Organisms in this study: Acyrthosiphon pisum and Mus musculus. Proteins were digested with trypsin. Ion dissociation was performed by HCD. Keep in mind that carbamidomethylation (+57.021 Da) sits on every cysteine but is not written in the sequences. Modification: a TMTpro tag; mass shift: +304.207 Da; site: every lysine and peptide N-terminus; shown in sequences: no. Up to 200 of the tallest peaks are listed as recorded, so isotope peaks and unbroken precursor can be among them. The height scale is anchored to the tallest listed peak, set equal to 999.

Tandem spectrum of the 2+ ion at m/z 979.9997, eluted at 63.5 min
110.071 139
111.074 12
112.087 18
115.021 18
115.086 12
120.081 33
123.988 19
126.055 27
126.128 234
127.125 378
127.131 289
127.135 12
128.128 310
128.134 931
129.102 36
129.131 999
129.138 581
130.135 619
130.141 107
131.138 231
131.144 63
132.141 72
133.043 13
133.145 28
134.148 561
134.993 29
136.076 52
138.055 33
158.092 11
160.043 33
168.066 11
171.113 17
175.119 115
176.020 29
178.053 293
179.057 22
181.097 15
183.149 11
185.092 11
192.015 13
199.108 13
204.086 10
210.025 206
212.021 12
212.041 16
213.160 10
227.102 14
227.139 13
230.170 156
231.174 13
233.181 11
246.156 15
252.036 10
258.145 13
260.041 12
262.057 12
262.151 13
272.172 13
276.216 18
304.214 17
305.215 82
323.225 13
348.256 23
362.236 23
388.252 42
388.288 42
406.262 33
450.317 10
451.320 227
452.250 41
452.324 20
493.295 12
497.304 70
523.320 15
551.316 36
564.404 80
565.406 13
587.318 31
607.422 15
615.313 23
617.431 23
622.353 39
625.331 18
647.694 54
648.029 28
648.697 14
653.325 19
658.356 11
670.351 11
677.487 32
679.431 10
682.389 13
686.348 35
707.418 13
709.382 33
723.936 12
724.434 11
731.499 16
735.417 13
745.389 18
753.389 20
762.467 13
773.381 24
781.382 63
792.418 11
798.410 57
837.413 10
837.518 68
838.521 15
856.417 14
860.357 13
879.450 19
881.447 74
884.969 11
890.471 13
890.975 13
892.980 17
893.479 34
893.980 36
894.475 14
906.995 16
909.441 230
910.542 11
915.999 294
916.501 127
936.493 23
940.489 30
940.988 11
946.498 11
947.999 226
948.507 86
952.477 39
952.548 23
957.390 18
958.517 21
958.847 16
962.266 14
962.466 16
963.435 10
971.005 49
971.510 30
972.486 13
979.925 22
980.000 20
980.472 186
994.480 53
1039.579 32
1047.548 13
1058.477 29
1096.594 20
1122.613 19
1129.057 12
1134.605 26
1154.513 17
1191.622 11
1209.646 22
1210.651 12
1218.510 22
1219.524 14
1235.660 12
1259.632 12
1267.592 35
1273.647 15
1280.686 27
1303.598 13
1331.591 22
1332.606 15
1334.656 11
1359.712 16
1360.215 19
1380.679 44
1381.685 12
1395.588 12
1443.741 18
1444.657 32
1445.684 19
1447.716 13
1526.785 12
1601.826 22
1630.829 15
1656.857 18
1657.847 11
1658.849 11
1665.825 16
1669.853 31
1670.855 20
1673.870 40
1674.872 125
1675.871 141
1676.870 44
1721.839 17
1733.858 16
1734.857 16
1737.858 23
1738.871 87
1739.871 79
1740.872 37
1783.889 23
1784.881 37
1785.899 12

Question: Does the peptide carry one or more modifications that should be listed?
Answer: Yes. To report: oxidation on M1 and oxidation on M5.

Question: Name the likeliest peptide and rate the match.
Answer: {"M[Oxidation]YASM[Oxidation]SDCLIK": 0.99}

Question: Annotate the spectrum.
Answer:
451.320,y1
564.404,y2
677.487,y3
837.518,y4
952.548,y5
1039.579,y6
1273.647,y8
452.250,b1
615.313,b2
686.348,b3
773.381,b4
1395.588,b9
1122.613,y7-CH4SO
1209.646,y8-CH4SO
1280.686,y9-CH4SO
1443.741,y10-CH4SO
551.316,b2-CH4SO
622.353,b3-CH4SO
709.382,b4-CH4SO
856.417,b5-CH4SO
1058.477,b7-CH4SO
1218.510,b8-CH4SO
1331.591,b9-CH4SO
587.318,a2
658.356,a3
745.389,a4
947.999,prec-CH4SO++
980.000,prec++
133.043,C(cam) immonium
136.076,Y immonium
305.215,cleaved tag
126.128,reporter ion
127.125,reporter ion
127.131,reporter ion
127.135,reporter ion
128.128,reporter ion
128.134,reporter ion
129.131,reporter ion
129.138,reporter ion
130.135,reporter ion
130.141,reporter ion
131.138,reporter ion
131.144,reporter ion
132.141,reporter ion
133.145,reporter ion
134.148,reporter ion
452.324,y1 isotope
565.406,y2 isotope
838.521,y4 isotope
948.507,prec-CH4SO++ isotope
1210.651,y8-CH4SO isotope
1219.524,b8-CH4SO isotope

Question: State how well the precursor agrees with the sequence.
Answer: With a calculated m/z of 979.9977, the error comes to +2.0 ppm.